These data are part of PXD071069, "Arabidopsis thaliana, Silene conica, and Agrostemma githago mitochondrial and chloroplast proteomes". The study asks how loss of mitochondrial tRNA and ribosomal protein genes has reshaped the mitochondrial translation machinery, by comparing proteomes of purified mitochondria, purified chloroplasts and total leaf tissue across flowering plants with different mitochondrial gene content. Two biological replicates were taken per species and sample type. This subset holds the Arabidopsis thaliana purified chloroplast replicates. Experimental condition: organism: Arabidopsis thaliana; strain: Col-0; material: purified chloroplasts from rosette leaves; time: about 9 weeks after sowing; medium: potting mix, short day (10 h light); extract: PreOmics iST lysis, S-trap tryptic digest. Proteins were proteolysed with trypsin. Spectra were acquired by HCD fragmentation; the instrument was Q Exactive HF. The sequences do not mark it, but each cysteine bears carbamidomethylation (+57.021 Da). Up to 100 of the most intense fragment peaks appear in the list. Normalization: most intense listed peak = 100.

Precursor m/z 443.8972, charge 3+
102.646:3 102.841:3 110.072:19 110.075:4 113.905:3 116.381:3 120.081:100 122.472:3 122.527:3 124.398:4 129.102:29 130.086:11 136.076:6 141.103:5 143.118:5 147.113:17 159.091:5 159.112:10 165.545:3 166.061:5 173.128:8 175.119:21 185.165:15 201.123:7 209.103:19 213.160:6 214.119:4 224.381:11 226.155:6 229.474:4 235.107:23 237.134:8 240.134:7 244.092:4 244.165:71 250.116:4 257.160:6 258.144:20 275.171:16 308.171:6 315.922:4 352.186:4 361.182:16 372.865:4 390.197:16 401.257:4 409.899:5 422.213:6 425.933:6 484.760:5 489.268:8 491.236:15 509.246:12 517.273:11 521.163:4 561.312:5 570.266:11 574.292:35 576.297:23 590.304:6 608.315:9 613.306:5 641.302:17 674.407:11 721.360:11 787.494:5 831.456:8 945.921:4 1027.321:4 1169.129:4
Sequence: DFVHAALSVDQK
Probability correct: 0.99
PTMs: none; Calculated mass: 1328.6725 Da; Error: -2.0 ppm; Share of listed intensity explained: 44%; Cleavages seen: 9 of 11; Measured neutral mass: 1328.670 Da
Peak assignments: 110.072 (imm(H)), 120.081 (imm(F)), 129.102 (y1-H2O), 130.086 (y1-NH3), 147.113 (y1), 235.107 (a2), 250.116 (b4 2+), 257.160 (y2-H2O), 258.144 (y2-NH3), 275.171 (y2), 308.171 (int VHA), 390.197 (y3), 484.760 (y9 2+), 489.268 (y4), 570.266 (b5), 576.297 (y5), 613.306 (a6), 641.302 (b6), 831.456 (y8)